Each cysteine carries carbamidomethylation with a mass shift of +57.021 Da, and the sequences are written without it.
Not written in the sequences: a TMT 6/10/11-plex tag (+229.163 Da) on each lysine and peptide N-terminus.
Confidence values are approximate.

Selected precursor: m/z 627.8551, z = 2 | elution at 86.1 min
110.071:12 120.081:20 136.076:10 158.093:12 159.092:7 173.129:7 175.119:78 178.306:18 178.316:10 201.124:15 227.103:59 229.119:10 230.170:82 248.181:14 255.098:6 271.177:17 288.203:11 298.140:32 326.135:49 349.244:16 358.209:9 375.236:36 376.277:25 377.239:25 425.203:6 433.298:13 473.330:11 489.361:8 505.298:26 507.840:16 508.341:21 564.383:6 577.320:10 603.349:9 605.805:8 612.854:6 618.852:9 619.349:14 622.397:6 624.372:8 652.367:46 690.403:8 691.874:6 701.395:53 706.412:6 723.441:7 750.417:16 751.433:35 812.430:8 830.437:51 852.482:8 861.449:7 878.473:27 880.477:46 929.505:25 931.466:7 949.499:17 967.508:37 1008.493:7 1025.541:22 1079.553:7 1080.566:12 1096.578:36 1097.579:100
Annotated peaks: 120.081 [imm F] | 158.093 [y1-NH3] | 175.119 [y1] | 230.170 [intact tag] | 271.177 [y2-NH3] | 288.203 [y2] | 349.244 [a1] | 358.209 [y3-NH3] | 375.236 [y3] | 377.239 [b1] | 505.298 [b2] | 603.349 [y5] | 618.852 [p-H2O++] | 619.349 [p-NH3++] | 624.372 [a3] | 652.367 [b3] | 723.441 [a4] | 750.417 [y6] | 751.433 [b4] | 852.482 [a5] | 861.449 [y7-NH3] | 878.473 [y7] | 880.477 [b5] | 949.499 [b6-H2O] | 967.508 [b6]
Likeliest peptide: FQFVESLR
Confidence: very strong, 99%
Modified residues: only the fixed ones
Chemical formula: C56[13C]4H92N13[15N]O15
Calculated mass: 1253.6971 Da
Precursor mass error: -1.2 ppm
Explained intensity: 46%
Bond coverage: 7 of 7
Measured neutral mass: 1253.696 Da

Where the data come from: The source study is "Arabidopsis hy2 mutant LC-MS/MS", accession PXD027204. Organism(s): Arabidopsis thaliana. The sample: strain: Col-4; material: seedlings; genotype: wild type; medium: half-strength Murashige and Skoog, 1% sucrose, agar; fraction: 5. The proteins underwent trypsin digestion. Data were collected with HCD fragmentation on Orbitrap Fusion Lumos.